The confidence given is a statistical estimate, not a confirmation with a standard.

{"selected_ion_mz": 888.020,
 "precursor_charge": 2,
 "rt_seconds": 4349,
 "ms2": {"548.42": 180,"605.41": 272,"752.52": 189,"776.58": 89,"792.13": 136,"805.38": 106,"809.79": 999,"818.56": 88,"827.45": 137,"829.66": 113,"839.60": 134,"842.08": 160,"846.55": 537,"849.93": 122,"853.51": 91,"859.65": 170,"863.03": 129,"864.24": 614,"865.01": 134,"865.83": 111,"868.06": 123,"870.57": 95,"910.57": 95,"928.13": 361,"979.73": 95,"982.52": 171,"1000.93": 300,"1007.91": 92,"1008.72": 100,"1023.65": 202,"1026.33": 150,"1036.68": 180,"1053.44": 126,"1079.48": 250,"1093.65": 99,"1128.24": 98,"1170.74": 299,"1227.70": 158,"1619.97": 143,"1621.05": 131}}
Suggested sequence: [TMTpro]-TLYNNLFGPK[TMTpro]
ID confidence: 0.99
Mods: a TMTpro tag on the N-terminus and a TMTpro tag on K10; Elemental formula: C71[13C]14H133N15[15N]4O21; Monoisotopic mass: 1774.0275 Da; Cleavages seen: 6 of 9; Protein's organism: Homo sapiens; Neutral mass: 1774.025 Da; Order taken from the database: T1-Y3, P9-K10
Annotated peaks: 548.42 (y2+), 605.41 (y3+), 752.52 (y4+), 910.57 (b5+), 979.73 (y6+), 1023.65 (b6+), 1093.65 (y7+), 1170.74 (b7+), 1227.70 (b8+)

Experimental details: The analysed material came from Homo sapiens. Sample conditions: material: retina (macular punch inferior to fovea); mixed in multiplex: post-mortem interval 12 h and 18 h, 7 donors; fraction: high pH fraction 40% acetonitrile. Cleavage enzyme: trypsin. The instrument in this experiment was Orbitrap Eclipse; ions were fragmented by CID. Low-resolution MS/MS; allow 0.5 m/z on fragment masses.